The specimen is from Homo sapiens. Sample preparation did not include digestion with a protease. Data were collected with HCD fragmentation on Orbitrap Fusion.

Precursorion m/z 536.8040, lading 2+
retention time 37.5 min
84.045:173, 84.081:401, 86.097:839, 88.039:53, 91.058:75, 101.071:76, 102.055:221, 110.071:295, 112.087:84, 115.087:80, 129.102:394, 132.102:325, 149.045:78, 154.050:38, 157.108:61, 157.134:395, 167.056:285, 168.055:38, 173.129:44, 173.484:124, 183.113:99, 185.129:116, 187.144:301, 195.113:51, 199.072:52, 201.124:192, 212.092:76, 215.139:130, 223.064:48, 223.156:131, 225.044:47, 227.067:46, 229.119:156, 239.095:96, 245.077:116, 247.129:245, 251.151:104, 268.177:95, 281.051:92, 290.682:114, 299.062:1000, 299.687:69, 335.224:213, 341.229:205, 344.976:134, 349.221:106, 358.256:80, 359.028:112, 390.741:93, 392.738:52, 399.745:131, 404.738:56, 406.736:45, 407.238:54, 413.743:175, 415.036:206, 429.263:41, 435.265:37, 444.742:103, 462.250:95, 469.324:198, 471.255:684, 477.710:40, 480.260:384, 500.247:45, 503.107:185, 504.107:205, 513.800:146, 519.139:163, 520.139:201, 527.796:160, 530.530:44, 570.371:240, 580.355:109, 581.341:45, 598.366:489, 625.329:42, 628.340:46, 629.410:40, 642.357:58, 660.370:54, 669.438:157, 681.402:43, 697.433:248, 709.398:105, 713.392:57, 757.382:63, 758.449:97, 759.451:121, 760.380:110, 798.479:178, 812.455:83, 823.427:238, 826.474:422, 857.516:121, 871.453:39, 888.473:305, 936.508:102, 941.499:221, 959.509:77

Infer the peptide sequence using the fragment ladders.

Taking the precursor at m/z 536.8040 with its charge of 2+, we get a neutral mass of 1071.593 Da.

y series, C-terminal end first, starting from the mass of water plus a proton (19.018):
y1 132.102: +113.084 = L/I
y2 247.129: +115.027 = D
y 888.473: +641.344 = a gap (residues unknown)
Whole peptide (MH+) minus the last y ion: 184.13 = maybe A + L/I; order not shown

b ladder (N-terminus first), start = proton (1.007):
b2 185.129: +184.122 = maybe A + L/I; order not shown
b3 341.229: +156.100 = R
b4 469.324: +128.095 = K
b5 598.366: +129.042 = E
b6 697.433: +99.067 = V
b7 826.474: +129.041 = E
b8 941.499: +115.025 = D
Beyond the last b ion, up to the whole peptide (MH+, less water): 113.09 = L/I

That gives {184.122}RKEVEDL; these steps do not settle the rest. I and L are not distinguished.

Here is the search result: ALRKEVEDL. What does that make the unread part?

AL weighs 184.121, for the gap of 184.122.
Whole peptide: calculated 1071.592 Da, measured 1071.593.

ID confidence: 0.99
Fragment assignments: 86.097 (imm L/I); 471.255 (b8 2+); 598.366 (b5); 826.474 (b7); 84.081 (imm K-NH3); 157.134 (a2); 132.102 (y1); 888.473 (y7); 697.433 (b6); 247.129 (y2); 570.371 (a5); 102.055 (imm E); 941.499 (b8); 341.229 (b3); 469.324 (b4); 798.479 (a7); 413.743 (b7 2+); 84.045 (imm E-H2O); 527.796 (precursor-H2O 2+); 669.438 (a6); 229.119 (y2-H2O); 185.129 (b2); 290.682 (b5-H2O 2+); 580.355 (b5-H2O); 349.221 (b6 2+); 444.742 (y7 2+); 462.250 (b8-H2O 2+); 112.087 (imm R-NH3); 299.687 (b5 2+); 404.738 (b7-H2O 2+); 88.039 (imm D); 581.341 (b5-NH3); 871.453 (y7-NH3)